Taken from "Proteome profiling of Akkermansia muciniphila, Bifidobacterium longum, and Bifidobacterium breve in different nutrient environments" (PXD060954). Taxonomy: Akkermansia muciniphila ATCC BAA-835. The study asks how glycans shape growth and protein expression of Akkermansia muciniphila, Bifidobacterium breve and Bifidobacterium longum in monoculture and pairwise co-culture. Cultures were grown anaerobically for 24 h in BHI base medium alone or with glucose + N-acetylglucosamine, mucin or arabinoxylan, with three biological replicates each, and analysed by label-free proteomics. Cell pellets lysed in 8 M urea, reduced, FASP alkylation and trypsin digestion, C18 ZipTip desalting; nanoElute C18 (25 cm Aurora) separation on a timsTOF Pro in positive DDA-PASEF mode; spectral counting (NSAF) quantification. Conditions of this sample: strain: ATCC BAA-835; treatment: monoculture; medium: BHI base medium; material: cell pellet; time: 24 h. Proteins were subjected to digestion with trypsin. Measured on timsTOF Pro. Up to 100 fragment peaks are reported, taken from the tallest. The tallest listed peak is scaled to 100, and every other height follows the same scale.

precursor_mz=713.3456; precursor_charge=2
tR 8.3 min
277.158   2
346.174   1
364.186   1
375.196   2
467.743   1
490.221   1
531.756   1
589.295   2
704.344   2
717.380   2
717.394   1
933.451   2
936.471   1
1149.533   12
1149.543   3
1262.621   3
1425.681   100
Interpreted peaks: [(375.196, "y3"), (490.221, "y4"), (589.295, "y5"), (717.394, "y6"), (933.451, "y8"), (531.756, "y9^2+"), (1149.543, "y10"), (1262.621, "y11"), (277.158, "b2"), (364.186, "b3"), (936.471, "b8"), (346.174, "b3-18"), (704.344, "parent-18^2+"), (1425.681, "parent")]
What it could be: {"YISESEKVDAER": "99%"}
PTMs: none
Error: -1.2 ppm
Source protein: Uncharacterized protein (Amuc_0332, B2UMW5)
Measured neutral mass: 1424.677 Da
Order taken from the database: S5-E6, A10-R12